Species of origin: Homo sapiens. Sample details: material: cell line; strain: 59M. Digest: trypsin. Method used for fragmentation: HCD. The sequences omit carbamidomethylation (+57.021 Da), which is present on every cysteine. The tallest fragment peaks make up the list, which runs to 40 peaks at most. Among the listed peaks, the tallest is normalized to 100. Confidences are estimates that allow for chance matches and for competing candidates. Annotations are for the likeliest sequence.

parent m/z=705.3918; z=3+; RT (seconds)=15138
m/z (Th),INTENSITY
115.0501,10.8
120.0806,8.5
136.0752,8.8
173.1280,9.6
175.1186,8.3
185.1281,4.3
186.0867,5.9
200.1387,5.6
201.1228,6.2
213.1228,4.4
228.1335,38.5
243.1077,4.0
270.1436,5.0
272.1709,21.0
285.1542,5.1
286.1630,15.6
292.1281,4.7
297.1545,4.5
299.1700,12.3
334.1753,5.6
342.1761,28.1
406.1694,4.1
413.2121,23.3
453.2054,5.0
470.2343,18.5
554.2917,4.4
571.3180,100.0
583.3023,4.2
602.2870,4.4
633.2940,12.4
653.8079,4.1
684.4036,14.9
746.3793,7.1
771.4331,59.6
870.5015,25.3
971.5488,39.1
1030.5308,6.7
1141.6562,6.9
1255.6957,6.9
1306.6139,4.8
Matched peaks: 175.1186 is y1; 571.3180 is y5; 286.1630 is y5(2+); 684.4036 is y6; 771.4331 is y7; 870.5015 is y8; 971.5488 is y9; 1141.6562 is y11; 1255.6957 is y12; 115.0501 is b1; 228.1335 is b2; 342.1761 is b3; 413.2121 is b4; 470.2343 is b5; 633.2940 is b6; 746.3793 is b7; 1030.5308 is b10; 554.2917 is y5-NH3; 453.2054 is b5-NH3; 200.1387 is a2; 173.1280 is internal TV-CO; 186.0867 is internal NA; 201.1228 is internal TV; 243.1077 is internal NAG; 285.1542 is internal LNG; 292.1281 is internal AGY; 299.1700 is internal LNA; 334.1753 is internal GYI; 406.1694 is internal NAGY; 136.0752 is immonium Y
Match: (+43.01)-ALNAGYILNGLTVSIPGLER (prob. 99%)
Chemical formula: C94H156N26O29; Theoretical neutral mass: 2113.1532 Da; Precursor error: +0.2 ppm; Intensity explained: 89%; Bond coverage: 16 of 19; Order not fixed by the main ion series: P16-E19